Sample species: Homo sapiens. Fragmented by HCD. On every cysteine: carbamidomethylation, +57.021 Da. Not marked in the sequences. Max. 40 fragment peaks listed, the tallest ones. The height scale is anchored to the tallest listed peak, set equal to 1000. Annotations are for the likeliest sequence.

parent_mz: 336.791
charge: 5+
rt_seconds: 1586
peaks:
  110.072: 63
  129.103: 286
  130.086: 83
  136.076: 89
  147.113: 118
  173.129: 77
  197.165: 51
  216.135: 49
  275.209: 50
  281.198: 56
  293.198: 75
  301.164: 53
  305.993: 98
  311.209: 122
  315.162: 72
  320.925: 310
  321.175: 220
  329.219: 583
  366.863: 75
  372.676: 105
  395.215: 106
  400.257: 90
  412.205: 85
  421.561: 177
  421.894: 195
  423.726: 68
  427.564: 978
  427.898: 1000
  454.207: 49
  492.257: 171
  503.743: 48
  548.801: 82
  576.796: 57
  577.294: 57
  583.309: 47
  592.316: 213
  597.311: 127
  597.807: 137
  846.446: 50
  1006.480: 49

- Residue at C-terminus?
  It is lysine (K).

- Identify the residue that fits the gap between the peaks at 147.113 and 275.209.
  The gap comes to 128.096. The residue that fits is lysine (K), residue mass 128.095.

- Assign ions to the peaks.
  147.113 (y1) | 275.209 (y2) | 395.215 (y6²⁺) | 846.446 (y7) | 423.726 (y7²⁺) | 492.257 (y8²⁺) | 548.801 (y9²⁺) | 592.316 (y10²⁺) | 427.564 (y11³⁺) | 216.135 (b2) | 329.219 (b3) | 400.257 (b4) | 129.103 (y1-H2O) | 130.086 (y1-NH3) | 583.309 (y10-H2O²⁺) | 311.209 (b3-H2O) | 110.072 (immonium H) | 136.076 (immonium Y) | 427.898 (y11³⁺+i)

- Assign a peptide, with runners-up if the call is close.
  * KSLAPSIHGHDYVKK, probability 0.99

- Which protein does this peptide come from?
  DNA replication licensing factor MCM3 (MCM3, P25205), residues 301 to 315.

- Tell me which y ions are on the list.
  y1, y2, y6, y7, y8, y9, y10 and y11.

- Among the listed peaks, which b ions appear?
  b2, b3 and b4.

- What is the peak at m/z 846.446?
  m/z 846.446: y7, the last 7 residues (GHDYVKK), charge 1+.